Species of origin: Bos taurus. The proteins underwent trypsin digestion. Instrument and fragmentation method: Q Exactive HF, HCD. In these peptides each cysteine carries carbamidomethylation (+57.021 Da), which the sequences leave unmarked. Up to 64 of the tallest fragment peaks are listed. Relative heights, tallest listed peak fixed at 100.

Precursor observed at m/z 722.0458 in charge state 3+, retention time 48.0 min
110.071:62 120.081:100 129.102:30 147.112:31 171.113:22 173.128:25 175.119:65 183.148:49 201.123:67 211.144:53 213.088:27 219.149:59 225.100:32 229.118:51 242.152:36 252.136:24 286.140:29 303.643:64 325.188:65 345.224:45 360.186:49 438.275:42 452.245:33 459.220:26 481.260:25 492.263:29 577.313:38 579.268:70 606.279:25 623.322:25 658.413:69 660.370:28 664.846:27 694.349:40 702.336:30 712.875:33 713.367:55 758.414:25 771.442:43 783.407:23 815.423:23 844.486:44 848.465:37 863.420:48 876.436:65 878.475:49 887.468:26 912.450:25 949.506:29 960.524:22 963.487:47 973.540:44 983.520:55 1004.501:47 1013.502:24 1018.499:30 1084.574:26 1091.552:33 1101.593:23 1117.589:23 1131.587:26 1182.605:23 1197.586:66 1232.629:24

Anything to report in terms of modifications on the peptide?
None to report.

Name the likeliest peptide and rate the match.
HSPFHLLAGLQDGTLAAYPR
Estimated confidence: 0.99

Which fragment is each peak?
immonium H 110.071; immonium F 120.081; y1 175.119; b2 225.100; int. LAG 242.152; b5^2+ 303.643; b6^2+ 360.186; b8^2+ 452.245; y5 577.313; b5 606.279; y8 848.465; y9 963.487; y10 1091.552

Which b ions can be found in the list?
b2, b5, b6 and b8.

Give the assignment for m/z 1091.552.
m/z 1091.552 represents y10, namely the last 10 residues (QDGTLAAYPR), charge 1+.

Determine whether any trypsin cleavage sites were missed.
The peptide contains none.